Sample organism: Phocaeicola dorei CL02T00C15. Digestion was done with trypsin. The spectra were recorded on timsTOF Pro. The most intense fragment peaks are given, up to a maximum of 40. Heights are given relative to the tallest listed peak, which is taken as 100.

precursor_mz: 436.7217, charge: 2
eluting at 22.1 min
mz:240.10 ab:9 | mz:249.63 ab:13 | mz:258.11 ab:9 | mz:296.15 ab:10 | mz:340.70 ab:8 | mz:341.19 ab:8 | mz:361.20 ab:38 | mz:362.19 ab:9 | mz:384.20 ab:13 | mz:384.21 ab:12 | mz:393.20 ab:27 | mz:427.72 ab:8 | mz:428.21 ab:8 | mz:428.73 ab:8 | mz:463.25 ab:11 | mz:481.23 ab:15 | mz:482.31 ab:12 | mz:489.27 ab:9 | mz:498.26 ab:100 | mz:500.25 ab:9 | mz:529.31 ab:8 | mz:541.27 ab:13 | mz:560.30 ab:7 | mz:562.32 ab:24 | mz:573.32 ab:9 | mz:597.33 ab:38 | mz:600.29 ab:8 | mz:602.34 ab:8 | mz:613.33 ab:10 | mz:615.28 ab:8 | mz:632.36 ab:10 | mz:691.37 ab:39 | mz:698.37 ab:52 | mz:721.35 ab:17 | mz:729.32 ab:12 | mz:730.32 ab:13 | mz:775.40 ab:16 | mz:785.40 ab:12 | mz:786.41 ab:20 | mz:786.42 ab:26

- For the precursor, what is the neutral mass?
  871.429 Da, i.e. (m/z − 1.00728) × 2.

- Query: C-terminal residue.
  Arginine [R].

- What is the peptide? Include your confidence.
  SSTVHWR
How sure: 99%

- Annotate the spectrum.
  361.20 y_2; 498.26 y_3; 597.33 y_4; 698.37 y_5; 785.40 y_6; 393.20 y_6²⁺; 481.23 y_3-NH3; 384.20 y_6-H2O²⁺; 427.72 parent-H2O²⁺; 428.21 parent-NH3²⁺

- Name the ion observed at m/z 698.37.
  The peak at m/z 698.37 is the ion y_5, which here means the last 5 residues (TVHWR), charge 1+.

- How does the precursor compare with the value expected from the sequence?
  The error is -1.4 ppm, given a calculated m/z of 436.7223.

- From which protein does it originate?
  Choloylglycine hydrolase family protein (FSA04_01065, A0A5C6LJA1), residues 162 to 168; it is shared, with other genes numbering 1.